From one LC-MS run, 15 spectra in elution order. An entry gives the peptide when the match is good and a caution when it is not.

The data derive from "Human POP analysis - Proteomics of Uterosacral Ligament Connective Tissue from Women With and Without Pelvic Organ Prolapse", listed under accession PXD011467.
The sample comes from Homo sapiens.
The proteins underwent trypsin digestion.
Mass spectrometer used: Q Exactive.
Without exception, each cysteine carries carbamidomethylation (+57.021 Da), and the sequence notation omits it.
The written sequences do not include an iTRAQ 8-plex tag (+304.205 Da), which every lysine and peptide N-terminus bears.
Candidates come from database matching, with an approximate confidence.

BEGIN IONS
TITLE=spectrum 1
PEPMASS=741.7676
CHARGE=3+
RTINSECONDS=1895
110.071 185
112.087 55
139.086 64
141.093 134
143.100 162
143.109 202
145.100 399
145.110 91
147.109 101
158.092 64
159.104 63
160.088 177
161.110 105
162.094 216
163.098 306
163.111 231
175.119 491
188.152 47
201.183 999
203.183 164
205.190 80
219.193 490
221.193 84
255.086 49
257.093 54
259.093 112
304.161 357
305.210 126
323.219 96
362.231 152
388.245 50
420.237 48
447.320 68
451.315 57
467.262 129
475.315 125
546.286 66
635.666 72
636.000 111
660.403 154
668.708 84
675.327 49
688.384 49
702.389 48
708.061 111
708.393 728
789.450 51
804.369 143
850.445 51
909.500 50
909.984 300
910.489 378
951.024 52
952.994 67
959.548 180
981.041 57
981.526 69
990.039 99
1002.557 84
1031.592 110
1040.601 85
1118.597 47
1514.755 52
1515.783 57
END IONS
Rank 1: TKYEEEINKR as its M+1 isotope
Certainty: 40%
Precursor neutral mass: 2222.281 Da (M+1 peak)
Assignments:
imm R-NH3	112.087
y1-NH3+	158.092
y1+	175.119
tag ion	305.210

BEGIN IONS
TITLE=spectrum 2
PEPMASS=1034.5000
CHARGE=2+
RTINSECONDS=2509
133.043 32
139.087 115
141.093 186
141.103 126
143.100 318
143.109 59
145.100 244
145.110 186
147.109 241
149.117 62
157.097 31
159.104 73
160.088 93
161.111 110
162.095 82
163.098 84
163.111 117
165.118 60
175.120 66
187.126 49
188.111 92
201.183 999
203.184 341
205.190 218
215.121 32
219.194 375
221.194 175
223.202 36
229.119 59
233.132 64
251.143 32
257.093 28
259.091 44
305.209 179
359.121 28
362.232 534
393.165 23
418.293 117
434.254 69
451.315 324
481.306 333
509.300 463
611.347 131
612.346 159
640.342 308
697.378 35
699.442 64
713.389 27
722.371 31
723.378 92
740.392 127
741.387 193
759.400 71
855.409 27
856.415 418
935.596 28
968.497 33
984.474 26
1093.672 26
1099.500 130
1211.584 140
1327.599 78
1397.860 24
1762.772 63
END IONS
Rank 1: GFMTN[+0.9840]GADIDECK as its M+1 isotope
Certainty: 90%
Molecular formula: C73[13C]14H139N21[15N]2O30S2 | Monoisotopic mass: 2065.9910 Da | Protein's organism: Homo sapiens | Precursor neutral mass: 2066.985 Da (M+1 peak) | Order not fixed by the main ion series: G6-A7
Assignments:
imm C(cam)	133.043
tag ion	305.209
internal-N[+0.9840]GAD	359.121
b1+	362.232
y1+	451.315
a2+	481.306
b2+	509.300
y2+	611.347
a3+	612.346
b3+	640.342
a4+	713.389
y3-H2O+	722.371
b4-H2O+	723.378
y3+	740.392
b4+	741.387
y4+	855.409
b5+	856.415
y5+	968.497
b7+	984.474
b8+	1099.500
y8+	1211.584
b10+	1327.599

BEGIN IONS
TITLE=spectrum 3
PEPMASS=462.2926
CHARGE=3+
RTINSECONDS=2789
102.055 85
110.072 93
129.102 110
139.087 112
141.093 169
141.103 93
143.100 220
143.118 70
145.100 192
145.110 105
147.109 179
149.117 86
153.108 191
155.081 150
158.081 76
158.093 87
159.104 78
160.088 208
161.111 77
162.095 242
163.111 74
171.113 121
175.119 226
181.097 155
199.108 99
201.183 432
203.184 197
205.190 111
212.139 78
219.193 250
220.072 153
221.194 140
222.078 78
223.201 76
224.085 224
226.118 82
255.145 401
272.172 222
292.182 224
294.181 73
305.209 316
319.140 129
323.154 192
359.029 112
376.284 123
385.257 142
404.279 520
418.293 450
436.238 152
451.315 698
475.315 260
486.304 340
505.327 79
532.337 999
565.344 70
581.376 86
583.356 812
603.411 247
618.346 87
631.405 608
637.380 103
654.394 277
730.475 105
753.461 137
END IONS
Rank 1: VAGVVAPTLPR as its M+1 isotope
Certainty: 99%
Molecular formula: C56[13C]7H110N17[15N]O16 | Monoisotopic mass: 1382.8552 Da | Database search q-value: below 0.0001 | Protein's organism: Homo sapiens | Precursor neutral mass: 1383.856 Da (M+1 peak) | Order not fixed by the main ion series: none
Assignments:
internal-VA-CO	143.118
y1-NH3+	158.093
internal-VA	171.113
y1+	175.119
internal-PT-H2O	181.097
internal-PT	199.108
y2-NH3+	255.145
y2+	272.172
y5++	292.182
a1+	376.284
y3+	385.257
b1+	404.279
b2+	475.315
y4+	486.304
b3+	532.337
y5-H2O+	565.344
y5+	583.356
a4+	603.411
b4+	631.405
y6+	654.394
b5+	730.475
y7+	753.461

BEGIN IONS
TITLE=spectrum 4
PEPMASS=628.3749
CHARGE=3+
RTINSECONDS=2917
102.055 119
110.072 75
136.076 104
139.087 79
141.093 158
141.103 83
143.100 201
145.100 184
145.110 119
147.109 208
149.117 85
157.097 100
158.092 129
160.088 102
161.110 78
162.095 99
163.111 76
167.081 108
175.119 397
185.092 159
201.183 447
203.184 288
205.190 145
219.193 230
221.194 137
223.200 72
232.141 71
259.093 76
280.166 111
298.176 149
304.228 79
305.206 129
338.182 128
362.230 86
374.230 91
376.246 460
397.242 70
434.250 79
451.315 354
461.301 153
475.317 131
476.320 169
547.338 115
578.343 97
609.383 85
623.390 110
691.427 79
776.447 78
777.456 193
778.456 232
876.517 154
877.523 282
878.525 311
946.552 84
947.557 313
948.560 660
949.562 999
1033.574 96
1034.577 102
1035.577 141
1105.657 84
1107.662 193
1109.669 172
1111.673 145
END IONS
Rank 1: SVSLPSLDPASAK as its M+3 isotope
Certainty: 25%
Precursor neutral mass: 1882.103 Da (M+3 peak)
Assignments:
y1+	451.315
b3+	578.343
y3+	609.383
b4+	691.427

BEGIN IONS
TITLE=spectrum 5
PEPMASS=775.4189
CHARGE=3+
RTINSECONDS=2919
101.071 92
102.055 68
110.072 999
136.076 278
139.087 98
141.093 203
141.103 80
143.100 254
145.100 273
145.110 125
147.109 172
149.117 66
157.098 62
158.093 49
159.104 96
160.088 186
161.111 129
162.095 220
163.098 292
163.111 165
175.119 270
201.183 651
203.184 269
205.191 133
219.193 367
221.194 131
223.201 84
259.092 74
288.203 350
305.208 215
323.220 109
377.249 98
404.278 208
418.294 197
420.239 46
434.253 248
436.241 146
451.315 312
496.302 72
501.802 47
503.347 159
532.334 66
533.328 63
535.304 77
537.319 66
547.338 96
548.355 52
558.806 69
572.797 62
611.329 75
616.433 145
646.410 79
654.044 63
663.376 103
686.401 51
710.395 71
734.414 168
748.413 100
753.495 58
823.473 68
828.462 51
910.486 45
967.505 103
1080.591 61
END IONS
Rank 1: INMAHLCVIGSHAVNGVAR as its M+1 isotope
Certainty: 99%
Molecular formula: C92[13C]7H167N32[15N]O27S2 | Monoisotopic mass: 2322.2356 Da | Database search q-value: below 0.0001 | Protein's organism: Homo sapiens | Precursor neutral mass: 2323.235 Da (M+1 peak) | Order not fixed by the main ion series: L6-C7, S11-H12, A13-A18
Assignments:
imm H	110.072
y1-NH3+	158.093
y1+	175.119
b1+	418.294
b5++	436.241
b2+	532.334
b7++	572.797
b3+	663.376
y7+	686.401
b4+	734.414
y9+	910.486
y10+	967.505
y11+	1080.591

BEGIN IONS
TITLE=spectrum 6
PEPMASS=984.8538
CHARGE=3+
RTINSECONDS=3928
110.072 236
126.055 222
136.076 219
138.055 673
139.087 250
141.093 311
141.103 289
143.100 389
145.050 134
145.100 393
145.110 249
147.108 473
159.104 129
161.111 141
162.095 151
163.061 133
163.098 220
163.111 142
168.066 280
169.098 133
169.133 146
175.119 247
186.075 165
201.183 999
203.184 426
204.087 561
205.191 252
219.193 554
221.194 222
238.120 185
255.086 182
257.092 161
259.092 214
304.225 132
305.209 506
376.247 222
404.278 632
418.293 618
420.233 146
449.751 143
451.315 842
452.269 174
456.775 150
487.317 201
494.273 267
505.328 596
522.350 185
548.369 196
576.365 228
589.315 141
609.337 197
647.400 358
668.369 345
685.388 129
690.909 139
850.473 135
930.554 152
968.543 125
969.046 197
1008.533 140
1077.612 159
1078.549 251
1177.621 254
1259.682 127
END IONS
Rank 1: VTPGSTCAVFGLGGVGLSAVM[+15.9949]GCK as its M+3 isotope
Certainty: 75%
Precursor neutral mass: 2951.540 Da (M+3 peak)
Assignments:
b1+	404.278
y1+	451.315
b2-H2O+	487.317
b2+	505.328
y3+	668.369
y5-CH4SO+	850.473
b8+	1078.549
b9+	1177.621

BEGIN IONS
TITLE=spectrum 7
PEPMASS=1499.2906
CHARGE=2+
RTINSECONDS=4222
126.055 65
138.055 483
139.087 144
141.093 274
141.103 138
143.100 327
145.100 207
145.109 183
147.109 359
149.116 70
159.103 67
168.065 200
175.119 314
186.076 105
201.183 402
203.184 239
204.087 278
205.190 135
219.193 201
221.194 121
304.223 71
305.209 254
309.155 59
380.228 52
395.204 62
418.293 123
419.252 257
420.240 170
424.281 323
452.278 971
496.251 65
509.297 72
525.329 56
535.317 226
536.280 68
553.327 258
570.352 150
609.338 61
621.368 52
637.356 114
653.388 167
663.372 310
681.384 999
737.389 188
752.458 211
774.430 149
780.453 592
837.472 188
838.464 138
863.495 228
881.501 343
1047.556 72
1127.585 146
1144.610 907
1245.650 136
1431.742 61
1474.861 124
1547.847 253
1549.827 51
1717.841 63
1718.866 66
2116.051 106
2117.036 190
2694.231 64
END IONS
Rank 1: FTQVTPTSLSAQWTPPNVQLTGYR as its M+1 isotope
Certainty: 98%
Molecular formula: C129[13C]7H210N35[15N]O40 | Monoisotopic mass: 2995.5710 Da | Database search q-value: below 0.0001 | Protein's organism: Homo sapiens | Precursor neutral mass: 2996.567 Da (M+1 peak) | Order not fixed by the main ion series: P6-L9, S10-Q12, P16-V18, G22-Y23
Assignments:
y1+	175.119
internal-PPN	309.155
y3+	395.204
a1+	424.281
b1+	452.278
y4+	496.251
a2+	525.329
b2-H2O+	535.317
internal-PPNVQ	536.280
b2+	553.327
y5+	609.338
a3+	653.388
b3-H2O+	663.372
b3+	681.384
y6+	737.389
a4+	752.458
b4+	780.453
b5-H2O+	863.495
b5+	881.501
y9+	1047.556
y10-NH3+	1127.585
y10+	1144.610
y11+	1245.650
y12+	1431.742
b12-H2O+	1547.847
y15+	1717.841
y19+	2116.051
y19+ iso1	2117.036

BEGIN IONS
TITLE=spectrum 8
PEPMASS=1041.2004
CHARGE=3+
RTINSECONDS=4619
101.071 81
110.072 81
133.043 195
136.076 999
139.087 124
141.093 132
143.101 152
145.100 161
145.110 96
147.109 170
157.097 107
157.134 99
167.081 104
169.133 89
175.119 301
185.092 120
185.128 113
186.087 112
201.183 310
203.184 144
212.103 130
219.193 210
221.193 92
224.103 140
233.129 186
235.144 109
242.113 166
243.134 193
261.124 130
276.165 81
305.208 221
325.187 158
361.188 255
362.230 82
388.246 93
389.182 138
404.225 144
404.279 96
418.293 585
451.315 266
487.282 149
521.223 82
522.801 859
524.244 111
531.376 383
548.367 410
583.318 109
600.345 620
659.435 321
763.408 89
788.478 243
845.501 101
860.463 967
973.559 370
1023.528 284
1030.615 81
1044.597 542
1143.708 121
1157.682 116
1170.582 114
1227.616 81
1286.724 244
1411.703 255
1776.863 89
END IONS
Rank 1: LLQEGQALEYVCPSGFYPYPVQTR as its M+2 isotope
Certainty: 99%
Molecular formula: C136[13C]7H215N34[15N]O41S | Monoisotopic mass: 3118.5741 Da | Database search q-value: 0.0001 | Protein's organism: Homo sapiens | Precursor neutral mass: 3120.579 Da (M+2 peak) | Order not fixed by the main ion series: Y10-C12, P13-S14, P20-V21
Assignments:
imm Q	101.071
imm C(cam)	133.043
imm Y	136.076
internal-PS-CO	157.097
internal-AL-CO	157.134
internal-PS-H2O	167.081
y1+	175.119
internal-PS	185.092
internal-AL	185.128
internal-GQ	186.087
internal-PSG-H2O	224.103
internal-YP-CO	233.129
internal-PSG	242.113
internal-LE	243.134
internal-YP	261.124
y2+	276.165
internal-PVQ	325.187
internal-PSGF	389.182
y3+	404.225
b1+	418.293
b2+	531.376
y5-NH3+	583.318
y5+	600.345
b3+	659.435
y6+	763.408
b4+	788.478
b5+	845.501
y7+	860.463
b6+	973.559
y8+	1023.528
b7+	1044.597
b8+	1157.682
y9+	1170.582
y10+	1227.616
b9+	1286.724
y12+	1411.703

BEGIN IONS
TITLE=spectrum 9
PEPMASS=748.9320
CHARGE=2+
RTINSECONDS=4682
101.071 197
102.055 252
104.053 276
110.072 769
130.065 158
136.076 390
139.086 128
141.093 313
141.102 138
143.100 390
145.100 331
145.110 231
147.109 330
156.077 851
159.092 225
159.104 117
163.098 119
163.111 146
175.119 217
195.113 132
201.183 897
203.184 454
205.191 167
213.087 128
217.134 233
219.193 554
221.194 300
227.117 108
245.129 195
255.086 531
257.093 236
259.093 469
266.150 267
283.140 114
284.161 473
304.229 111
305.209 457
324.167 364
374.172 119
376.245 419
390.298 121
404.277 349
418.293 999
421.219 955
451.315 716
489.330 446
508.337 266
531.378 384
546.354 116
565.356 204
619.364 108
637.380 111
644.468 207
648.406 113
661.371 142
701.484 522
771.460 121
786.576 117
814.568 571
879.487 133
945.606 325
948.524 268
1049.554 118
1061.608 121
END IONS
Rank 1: LILGLMMPPAH
Certainty: 99%
Molecular formula: C62[13C]7H117N16[15N]O15S2 | Monoisotopic mass: 1495.8562 Da | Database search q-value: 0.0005 | Protein's organism: Homo sapiens | Precursor neutral mass: 1495.849 Da | Order not fixed by the main ion series: none
Assignments:
imm M	104.053
imm H	110.072
y1+	156.077
y2+	227.117
internal-PPA	266.150
y3+	324.167
a1+	390.298
b1+	418.293
y4+	421.219
b2+	531.378
b3+	644.468
b4+	701.484
a5+	786.576
b5+	814.568
b6+	945.606

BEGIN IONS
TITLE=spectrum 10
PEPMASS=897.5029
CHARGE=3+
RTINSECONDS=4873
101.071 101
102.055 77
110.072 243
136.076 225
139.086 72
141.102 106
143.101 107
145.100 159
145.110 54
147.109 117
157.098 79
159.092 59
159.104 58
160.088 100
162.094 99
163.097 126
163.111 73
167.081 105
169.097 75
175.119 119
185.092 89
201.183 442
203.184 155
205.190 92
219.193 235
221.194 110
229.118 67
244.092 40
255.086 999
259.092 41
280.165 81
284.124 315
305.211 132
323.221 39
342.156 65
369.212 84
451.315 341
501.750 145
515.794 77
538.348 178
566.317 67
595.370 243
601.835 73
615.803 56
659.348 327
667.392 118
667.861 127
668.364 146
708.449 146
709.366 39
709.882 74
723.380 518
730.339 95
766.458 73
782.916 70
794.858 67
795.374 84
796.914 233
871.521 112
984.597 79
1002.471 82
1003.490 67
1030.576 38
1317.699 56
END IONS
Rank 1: RPELTETADQFILYLGSK as its M+1 isotope
Certainty: 99%
Molecular formula: C108[13C]14H197N29[15N]2O36 | Monoisotopic mass: 2688.4948 Da | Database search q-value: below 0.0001 | Protein's organism: Homo sapiens | Precursor neutral mass: 2689.487 Da (M+1 peak) | Order not fixed by the main ion series: R1-E6
Assignments:
imm Q	101.071
imm E	102.055
imm Y	136.076
tag ion	305.211
y1+	451.315
b6++	515.794
y2+	538.348
b7++	566.317
y3+	595.370
b8++	601.835
b9++	659.348
y4+	708.449
b10++	723.380
b11++	796.914
y5+	871.521
y6+	984.597
b6+	1030.576
b9+	1317.699

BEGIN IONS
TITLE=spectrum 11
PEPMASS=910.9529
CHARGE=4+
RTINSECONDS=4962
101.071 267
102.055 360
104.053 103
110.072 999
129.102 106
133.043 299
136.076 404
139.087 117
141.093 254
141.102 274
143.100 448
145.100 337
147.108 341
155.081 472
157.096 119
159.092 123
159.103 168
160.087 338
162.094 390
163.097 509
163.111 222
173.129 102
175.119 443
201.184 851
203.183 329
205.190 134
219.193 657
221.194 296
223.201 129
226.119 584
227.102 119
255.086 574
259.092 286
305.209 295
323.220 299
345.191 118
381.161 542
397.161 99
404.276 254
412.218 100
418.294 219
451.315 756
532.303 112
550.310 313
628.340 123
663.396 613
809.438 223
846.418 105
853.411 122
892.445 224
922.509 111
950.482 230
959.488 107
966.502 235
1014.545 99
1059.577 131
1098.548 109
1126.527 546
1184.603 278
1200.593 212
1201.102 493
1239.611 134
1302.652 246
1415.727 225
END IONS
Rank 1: SGTICSSELPGAFEAAGFHLNEHLYNMIIR as its M+2 isotope
Certainty: 90%
Molecular formula: C154[13C]7H248N43[15N]O48S2 | Monoisotopic mass: 3637.7964 Da | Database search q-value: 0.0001 | Protein's organism: Homo sapiens | Precursor neutral mass: 3639.782 Da (M+2 peak) | Order not fixed by the main ion series: S1-T3, C5-E8, P10-H19, N21-E22, Y25-I29
Assignments:
imm E	102.055
imm M	104.053
imm H	110.072
imm C(cam)	133.043
imm Y	136.076
y1+	175.119
internal-PGA	226.119
tag ion	305.209
b3-H2O+	532.303
b3+	550.310
b4+	663.396
y6+	809.438
b6-H2O+	892.445
y7+	922.509
y8+	1059.577
b8+	1126.527
y21++	1200.593
y21++ iso1	1201.102
b9+	1239.611
y10+	1302.652
y11+	1415.727

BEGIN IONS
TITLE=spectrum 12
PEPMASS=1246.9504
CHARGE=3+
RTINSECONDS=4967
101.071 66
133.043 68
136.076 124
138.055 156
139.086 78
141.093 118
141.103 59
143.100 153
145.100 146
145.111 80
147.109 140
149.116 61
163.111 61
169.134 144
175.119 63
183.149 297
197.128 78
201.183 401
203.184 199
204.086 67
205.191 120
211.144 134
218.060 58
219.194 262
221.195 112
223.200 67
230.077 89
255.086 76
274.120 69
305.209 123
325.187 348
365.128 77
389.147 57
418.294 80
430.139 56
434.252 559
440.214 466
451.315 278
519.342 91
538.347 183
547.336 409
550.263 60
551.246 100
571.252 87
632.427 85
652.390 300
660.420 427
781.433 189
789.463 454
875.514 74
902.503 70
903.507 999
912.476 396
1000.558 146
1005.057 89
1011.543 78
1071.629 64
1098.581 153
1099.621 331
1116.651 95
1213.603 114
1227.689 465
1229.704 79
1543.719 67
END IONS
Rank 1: ELLENPVQPINDMSYFGCLDSVMENSK as its M+1 isotope
Certainty: 95%
Competing matches: ELLENPVQPIN[+0.9840]DMSYFGCLDSVMENSK (5%)
The extra dalton could be deamidation or an isotope peak.
Molecular formula: C148[13C]14H257N39[15N]2O53S3 | Monoisotopic mass: 3736.8248 Da | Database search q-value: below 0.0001 | Protein's organism: Homo sapiens | Precursor neutral mass: 3737.829 Da (M+1 peak) | Order not fixed by the main ion series: P9-F16, G17-L19
Assignments for the leading candidate:
imm Q	101.071
imm C(cam)	133.043
imm Y	136.076
internal-PV-CO	169.134
internal-PI-CO	183.149
internal-PV	197.128
internal-PI	211.144
internal-GC	218.060
internal-ND	230.077
internal-CL	274.120
tag ion	305.209
internal-PVQ	325.187
internal-FGC	365.128
internal-CLD	389.147
b1+	434.252
internal-ENPV	440.214
y1+	451.315
a2+	519.342
y2+	538.347
b2+	547.336
internal-PINDM	571.252
a3+	632.427
y3+	652.390
b3+	660.420
y4+	781.433
b4+	789.463
a5+	875.514
b5+	903.507
y5+	912.476
b6+	1000.558
y6+	1011.543
a7+	1071.629
y7+	1098.581
b7+	1099.621
y8+	1213.603
b8+	1227.689
y11+	1543.719

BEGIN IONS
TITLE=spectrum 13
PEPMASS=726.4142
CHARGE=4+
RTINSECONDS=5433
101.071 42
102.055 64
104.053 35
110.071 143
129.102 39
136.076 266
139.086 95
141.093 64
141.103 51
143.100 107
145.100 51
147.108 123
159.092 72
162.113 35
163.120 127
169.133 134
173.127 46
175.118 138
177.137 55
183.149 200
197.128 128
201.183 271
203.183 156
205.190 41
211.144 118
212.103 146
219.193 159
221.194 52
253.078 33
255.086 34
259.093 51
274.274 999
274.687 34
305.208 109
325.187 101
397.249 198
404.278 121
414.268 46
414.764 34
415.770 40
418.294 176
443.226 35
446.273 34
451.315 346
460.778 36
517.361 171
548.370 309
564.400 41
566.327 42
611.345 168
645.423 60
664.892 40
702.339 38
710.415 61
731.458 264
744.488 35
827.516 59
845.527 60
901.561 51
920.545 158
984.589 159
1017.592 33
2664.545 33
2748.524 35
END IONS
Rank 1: VLVDVATFPVYTMGAIPIVCK as its M+1 isotope
Certainty: 90%
Molecular formula: C121[13C]14H221N29[15N]2O34S2 | Monoisotopic mass: 2900.6369 Da | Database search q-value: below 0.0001 | Protein's organism: Homo sapiens | Precursor neutral mass: 2901.628 Da (M+1 peak) | Order not fixed by the main ion series: V3-D4, V5-A6, T7-I16, P17-I18
Assignments:
imm M	104.053
imm Y	136.076
tag ion	305.208
b1+	404.278
y1+	451.315
y5++	460.778
b2+	517.361
y2+	611.345
y3+	710.415
b4+	731.458
b6+	901.561
y5+	920.545
b7-H2O+	984.589

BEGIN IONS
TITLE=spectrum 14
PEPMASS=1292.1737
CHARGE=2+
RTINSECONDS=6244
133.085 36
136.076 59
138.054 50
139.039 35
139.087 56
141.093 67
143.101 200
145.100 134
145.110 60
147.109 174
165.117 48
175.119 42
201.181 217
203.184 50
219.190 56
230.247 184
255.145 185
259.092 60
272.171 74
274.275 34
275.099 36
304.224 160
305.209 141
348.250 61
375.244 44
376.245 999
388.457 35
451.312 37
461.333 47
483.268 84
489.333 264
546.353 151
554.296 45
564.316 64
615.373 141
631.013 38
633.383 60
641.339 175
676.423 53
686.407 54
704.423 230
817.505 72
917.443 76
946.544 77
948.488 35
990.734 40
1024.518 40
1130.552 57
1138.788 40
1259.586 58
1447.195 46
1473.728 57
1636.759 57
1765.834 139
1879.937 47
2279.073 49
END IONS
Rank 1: ALGSAIEYTIENVFESAPNPR as its M+1 isotope
Certainty: 99%
Molecular formula: C108[13C]7H180N29[15N]O37 | Monoisotopic mass: 2581.3331 Da | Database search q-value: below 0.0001 | Protein's organism: Homo sapiens | Precursor neutral mass: 2582.333 Da (M+1 peak) | Order not fixed by the main ion series: T9-I10, N12-V13, F14-E15, P18-N19
Assignments:
imm Y	136.076
y1+	175.119
y2-NH3+	255.145
y2+	272.171
tag ion	305.209
a1+	348.250
b1+	376.245
a2+	461.333
y4+	483.268
b2+	489.333
b3+	546.353
y5+	554.296
b4-H2O+	615.373
b4+	633.383
y6+	641.339
a5+	676.423
b5-H2O+	686.407
b5+	704.423
b6+	817.505
y8+	917.443
b7+	946.544
y10+	1130.552
y11+	1259.586
y13+	1473.728
y15+	1765.834

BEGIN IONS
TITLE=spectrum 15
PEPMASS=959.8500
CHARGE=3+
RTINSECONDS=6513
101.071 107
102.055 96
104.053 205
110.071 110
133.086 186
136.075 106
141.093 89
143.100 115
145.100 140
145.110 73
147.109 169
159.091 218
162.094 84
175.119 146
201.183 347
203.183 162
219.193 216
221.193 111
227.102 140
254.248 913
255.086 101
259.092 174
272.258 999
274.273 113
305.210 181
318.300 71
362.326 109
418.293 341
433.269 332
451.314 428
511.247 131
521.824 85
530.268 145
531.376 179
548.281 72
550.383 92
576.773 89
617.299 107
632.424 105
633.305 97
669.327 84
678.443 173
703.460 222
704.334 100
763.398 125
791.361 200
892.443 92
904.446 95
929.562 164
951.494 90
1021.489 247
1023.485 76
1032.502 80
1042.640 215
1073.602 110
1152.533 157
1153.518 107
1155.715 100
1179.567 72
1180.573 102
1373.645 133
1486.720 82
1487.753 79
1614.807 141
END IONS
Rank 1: LLTAPELILDQWFQLSSSGPNSR as its M+1 isotope
Certainty: 95%
Molecular formula: C123[13C]7H206N33[15N]O39 | Monoisotopic mass: 2875.5387 Da | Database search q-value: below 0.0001 | Protein's organism: Homo sapiens | Precursor neutral mass: 2876.528 Da (M+1 peak) | Order not fixed by the main ion series: P5-E6, L9-W12, G19-S22
Assignments:
imm Q	101.071
imm E	102.055
imm W	159.091
y1+	175.119
tag ion	305.210
b1+	418.293
y5+	530.268
b2+	531.376
y6+	617.299
b3+	632.424
b4+	703.460
y7+	704.334
y8+	791.361
y9+	904.446
b6+	929.562
y10+	1032.502
b7+	1042.640
b8+	1155.715
y11+	1179.567
y11+ iso1	1180.573